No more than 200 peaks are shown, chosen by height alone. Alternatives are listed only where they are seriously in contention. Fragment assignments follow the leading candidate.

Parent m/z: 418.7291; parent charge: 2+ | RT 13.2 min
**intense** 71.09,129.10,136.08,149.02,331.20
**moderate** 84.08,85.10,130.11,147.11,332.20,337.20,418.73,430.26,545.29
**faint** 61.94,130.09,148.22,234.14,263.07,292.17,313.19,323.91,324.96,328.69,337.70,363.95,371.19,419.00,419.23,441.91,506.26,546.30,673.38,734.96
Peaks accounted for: 147.11 [y1 +K], 234.14 [y2 +S], 331.20 [y3 +P], 430.26 [y4 +V], 545.29 [y5 +D], 673.38 [y6 +K], 337.20 [y6 2+], 292.17 [b2 +YK], 506.26 [b4 +DV], 129.10 [y1-H2O], 130.09 [y1-NH3], 313.19 [y3-H2O], 328.69 [y6-NH3 2+], 84.08 [imm K-NH3], 136.08 [imm Y], 130.11 [y1-H2O isotope], 332.20 [y3 isotope], 337.70 [y6 2+ isotope], 546.30 [y5 isotope]
Best match: YKDVPSK
Assignment confidence: 0.99
Modifications: none | Cleavages seen: 6 of 6 | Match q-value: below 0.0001

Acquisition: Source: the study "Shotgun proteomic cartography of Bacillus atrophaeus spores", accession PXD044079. Organism: Bacillus atrophaeus ATCC 9372. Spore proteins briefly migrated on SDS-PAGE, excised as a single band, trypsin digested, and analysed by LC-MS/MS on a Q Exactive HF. The sample: strain: ATCC 9372; material: spores; extract: SDS-PAGE single band, trypsin digest. Digestion: trypsin. Instrument: Q Exactive HF.